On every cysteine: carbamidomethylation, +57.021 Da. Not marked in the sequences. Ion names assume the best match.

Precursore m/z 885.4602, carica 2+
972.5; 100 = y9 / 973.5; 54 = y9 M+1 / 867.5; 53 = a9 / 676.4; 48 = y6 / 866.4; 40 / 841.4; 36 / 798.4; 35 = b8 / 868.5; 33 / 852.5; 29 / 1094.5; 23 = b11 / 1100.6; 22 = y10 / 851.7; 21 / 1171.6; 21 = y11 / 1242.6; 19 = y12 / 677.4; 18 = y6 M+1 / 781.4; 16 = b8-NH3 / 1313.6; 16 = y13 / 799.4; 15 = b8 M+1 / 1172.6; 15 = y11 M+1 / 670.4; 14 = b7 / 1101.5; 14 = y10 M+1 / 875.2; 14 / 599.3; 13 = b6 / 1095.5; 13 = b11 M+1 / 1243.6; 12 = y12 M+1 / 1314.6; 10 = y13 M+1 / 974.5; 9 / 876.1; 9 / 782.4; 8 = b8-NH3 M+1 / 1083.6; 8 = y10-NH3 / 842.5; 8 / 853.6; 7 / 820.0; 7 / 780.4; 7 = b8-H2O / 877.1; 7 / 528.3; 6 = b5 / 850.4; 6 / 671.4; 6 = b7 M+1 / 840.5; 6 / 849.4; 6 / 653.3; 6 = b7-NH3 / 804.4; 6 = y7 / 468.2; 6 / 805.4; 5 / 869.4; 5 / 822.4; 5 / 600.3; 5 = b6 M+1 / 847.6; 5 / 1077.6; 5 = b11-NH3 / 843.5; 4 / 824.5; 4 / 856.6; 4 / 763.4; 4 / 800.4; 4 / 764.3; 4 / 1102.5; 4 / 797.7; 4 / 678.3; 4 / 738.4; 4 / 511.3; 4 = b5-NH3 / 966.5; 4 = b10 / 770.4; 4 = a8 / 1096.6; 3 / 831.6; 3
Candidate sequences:
1. KDNVAAAQPAQPGLFSR: 99%
Chemical formula: C77H124N24O24 | Backbone bonds with an ion: 7 of 16 | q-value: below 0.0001 | Measured neutral mass: 1768.906 Da

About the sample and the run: Enzyme used for proteolysis: trypsin. The spectra were recorded on LTQ Orbitrap Velos. Fragment m/z values are accurate only to about 0.5.